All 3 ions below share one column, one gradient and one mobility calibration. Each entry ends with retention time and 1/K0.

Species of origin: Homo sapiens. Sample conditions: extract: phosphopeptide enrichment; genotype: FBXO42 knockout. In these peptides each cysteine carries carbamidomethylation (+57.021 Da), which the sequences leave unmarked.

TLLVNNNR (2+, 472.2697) RT 13.5 min; 1/K0 = 0.807
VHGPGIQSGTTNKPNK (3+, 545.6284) RT 6.7 min; 1/K0 = 0.821
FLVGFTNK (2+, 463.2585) RT 29.0 min; 1/K0 = 0.790